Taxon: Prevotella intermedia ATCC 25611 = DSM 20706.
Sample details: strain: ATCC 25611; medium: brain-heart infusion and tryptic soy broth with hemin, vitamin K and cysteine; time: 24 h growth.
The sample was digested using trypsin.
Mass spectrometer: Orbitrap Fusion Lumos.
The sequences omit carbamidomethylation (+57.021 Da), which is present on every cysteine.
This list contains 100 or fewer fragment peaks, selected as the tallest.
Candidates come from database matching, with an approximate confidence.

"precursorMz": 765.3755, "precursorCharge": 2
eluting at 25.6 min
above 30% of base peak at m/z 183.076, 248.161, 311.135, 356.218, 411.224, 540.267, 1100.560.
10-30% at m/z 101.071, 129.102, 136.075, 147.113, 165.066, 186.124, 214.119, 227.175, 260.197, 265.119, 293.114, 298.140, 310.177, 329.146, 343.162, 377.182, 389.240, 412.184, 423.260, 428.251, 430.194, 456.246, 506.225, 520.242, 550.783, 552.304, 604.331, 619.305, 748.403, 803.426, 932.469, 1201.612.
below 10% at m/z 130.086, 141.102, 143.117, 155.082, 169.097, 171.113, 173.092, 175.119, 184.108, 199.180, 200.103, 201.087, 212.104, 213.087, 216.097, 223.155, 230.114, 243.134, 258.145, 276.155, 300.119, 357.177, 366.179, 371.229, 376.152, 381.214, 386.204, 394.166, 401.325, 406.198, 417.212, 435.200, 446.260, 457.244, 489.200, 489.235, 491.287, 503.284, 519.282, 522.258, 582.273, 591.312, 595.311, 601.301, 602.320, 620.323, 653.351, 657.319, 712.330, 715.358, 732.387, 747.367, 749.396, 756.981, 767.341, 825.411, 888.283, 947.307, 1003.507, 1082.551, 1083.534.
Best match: QTAEIDLSQYAYK, probability 90%
Modified residues: none; Molecular formula: C68H104N16O24; Calculated mass: 1528.7409 Da; Backbone bonds with an ion: 5 of 12; Protein match: Lipoprotein (CLI71_00450, A0A2A6EHU5); Protein positions: 153-165; Taxon: Prevotella intermedia; Residues the ladder does not order: Q1-T2, A3-E4, I5-Y10
Explained peaks:
m/z 101.071: a1
m/z 129.102: y1-H2O
m/z 130.086: y1-NH3
m/z 136.075: imm(Y)
m/z 147.113: y1
m/z 212.104: b2-H2O
m/z 213.087: b2-NH3
m/z 230.114: b2
m/z 310.177: y2
m/z 381.214: y3
m/z 412.184: b4-H2O
m/z 430.194: b4
m/z 550.783: y9++
m/z 1082.551: y9-H2O
m/z 1083.534: y9-NH3
m/z 1100.560: y9